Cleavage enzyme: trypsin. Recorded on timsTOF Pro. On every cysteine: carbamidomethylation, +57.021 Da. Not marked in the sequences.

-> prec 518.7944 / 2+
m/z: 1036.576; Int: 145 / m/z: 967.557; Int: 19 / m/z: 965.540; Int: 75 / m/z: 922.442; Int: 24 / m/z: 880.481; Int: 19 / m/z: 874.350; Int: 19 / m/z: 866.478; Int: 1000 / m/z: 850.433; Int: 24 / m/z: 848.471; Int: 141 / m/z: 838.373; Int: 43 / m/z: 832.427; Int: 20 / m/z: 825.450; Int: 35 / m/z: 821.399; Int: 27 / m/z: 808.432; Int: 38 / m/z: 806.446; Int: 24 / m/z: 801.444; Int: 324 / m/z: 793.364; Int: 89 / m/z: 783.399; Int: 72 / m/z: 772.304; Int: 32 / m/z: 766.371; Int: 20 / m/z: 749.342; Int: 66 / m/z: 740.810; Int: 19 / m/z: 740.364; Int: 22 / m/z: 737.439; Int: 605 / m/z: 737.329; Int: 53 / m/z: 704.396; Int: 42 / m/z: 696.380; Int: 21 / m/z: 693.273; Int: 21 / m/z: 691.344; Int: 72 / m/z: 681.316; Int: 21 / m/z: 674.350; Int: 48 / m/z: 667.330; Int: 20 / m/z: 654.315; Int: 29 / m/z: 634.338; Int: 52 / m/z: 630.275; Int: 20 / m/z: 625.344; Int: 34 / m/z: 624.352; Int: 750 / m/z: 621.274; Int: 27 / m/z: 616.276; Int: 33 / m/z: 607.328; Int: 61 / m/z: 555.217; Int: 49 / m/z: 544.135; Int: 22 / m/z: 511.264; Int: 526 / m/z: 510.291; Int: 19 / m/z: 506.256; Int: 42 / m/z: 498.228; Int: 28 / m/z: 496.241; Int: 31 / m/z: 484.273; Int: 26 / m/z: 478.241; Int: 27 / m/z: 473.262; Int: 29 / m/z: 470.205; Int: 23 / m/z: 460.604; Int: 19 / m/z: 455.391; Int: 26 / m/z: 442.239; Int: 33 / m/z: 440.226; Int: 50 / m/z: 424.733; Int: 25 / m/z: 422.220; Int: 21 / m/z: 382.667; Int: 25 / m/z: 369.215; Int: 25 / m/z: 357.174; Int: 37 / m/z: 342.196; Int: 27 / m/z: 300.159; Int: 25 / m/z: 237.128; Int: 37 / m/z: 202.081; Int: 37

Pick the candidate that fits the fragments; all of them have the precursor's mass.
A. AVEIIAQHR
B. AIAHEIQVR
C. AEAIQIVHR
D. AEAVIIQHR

Answer: A (AVEIIAQHR). How many b and y ions match? 6 for A, 1 for B, 1 for C and 2 for D.

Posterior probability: 99%
Ion assignments: 440.226 (y3), 511.264 (y4), 624.352 (y5), 737.439 (y6), 369.215 (y6++), 866.478 (y7), 965.540 (y8), 300.159 (b3), 422.220 (y3-H2O), 607.328 (y5-NH3), 848.471 (y7-H2O), 424.733 (y7-H2O++), 510.291 (p-NH3++), 1036.576 (p)